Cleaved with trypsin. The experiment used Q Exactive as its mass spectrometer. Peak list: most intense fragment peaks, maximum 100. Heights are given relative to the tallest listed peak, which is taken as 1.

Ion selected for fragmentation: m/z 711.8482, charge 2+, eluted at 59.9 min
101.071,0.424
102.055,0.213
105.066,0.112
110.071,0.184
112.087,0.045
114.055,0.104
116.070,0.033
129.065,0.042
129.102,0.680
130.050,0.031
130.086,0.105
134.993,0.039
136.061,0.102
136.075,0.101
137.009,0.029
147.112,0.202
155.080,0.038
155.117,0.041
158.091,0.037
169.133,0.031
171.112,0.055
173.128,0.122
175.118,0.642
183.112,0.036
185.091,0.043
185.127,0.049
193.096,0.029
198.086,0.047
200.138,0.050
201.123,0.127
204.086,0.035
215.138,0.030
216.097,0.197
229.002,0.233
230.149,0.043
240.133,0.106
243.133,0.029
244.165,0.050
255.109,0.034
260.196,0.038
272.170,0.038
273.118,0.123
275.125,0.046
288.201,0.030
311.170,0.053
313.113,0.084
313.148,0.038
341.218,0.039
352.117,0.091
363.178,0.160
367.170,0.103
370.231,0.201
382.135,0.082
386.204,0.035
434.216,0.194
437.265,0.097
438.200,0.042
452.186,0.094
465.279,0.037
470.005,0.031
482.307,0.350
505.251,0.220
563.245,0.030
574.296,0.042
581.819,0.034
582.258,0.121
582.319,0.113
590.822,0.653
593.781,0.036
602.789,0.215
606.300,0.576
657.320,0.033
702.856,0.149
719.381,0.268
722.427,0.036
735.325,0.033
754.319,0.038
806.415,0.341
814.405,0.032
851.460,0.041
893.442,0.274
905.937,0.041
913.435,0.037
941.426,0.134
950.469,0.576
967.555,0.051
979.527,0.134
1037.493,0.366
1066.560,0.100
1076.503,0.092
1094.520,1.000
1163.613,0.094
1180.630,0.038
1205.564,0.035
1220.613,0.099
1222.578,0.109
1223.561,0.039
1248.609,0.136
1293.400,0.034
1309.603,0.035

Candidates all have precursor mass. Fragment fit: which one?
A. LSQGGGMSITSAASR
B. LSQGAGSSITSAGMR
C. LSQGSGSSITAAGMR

LSQGSGSSITAAGMR, choice C.

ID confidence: probable
Fragment ions: 101.071 (imm Q), 112.087 (imm R-NH3), 129.065 (internal-AG), 158.091 (y1-NH3), 173.128 (a2), 175.118 (y1), 183.112 (b2-H2O), 198.086 (internal-SQ-H2O), 201.123 (b2), 215.138 (internal-IT), 216.097 (internal-SQ), 255.109 (internal-SQG-H2O), 273.118 (internal-SQG), 311.170 (b3-H2O), 363.178 (y3), 386.204 (b4), 434.216 (y4), 505.251 (y5), 602.789 (y13-H2O²⁺), 606.300 (y6), 719.381 (y7), 806.415 (y8), 893.442 (y9), 950.469 (y10), 1037.493 (y11), 1076.503 (y12-H2O), 1094.520 (y12), 1205.564 (y13-NH3), 1222.578 (y13), 1309.603 (y14)